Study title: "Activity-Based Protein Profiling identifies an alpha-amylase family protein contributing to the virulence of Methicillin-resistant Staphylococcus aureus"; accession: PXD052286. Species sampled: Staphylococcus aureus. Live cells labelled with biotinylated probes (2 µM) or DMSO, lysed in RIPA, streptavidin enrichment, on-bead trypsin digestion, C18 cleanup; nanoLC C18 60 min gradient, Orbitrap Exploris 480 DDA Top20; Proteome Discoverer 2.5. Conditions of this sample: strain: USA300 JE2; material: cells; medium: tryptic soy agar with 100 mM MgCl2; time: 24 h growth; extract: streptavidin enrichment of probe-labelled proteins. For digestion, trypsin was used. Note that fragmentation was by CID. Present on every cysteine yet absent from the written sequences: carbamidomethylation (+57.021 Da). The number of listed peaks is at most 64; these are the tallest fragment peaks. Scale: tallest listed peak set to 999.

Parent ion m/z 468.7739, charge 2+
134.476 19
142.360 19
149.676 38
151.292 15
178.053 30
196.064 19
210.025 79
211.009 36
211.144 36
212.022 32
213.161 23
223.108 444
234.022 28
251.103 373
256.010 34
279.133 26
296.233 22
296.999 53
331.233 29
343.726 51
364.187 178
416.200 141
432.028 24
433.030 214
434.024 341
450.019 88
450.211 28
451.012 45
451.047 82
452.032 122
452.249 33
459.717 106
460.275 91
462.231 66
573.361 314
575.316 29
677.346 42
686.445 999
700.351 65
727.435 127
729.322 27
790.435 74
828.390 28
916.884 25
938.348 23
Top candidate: SYILEAIK (prob. 99%)
Mods: none
Error: +0.5 ppm
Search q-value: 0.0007
Residues whose order the peaks leave open: S1-Y2
Fragment annotation:
| m/z | ion |
|---|---|
| 223.108 | a2 |
| 251.103 | b2 |
| 331.233 | y3 |
| 343.726 | y6++ |
| 364.187 | b3 |
| 460.275 | y4 |
| 573.361 | y5 |
| 677.346 | b6 |
| 686.445 | y6 |
| 790.435 | b7 |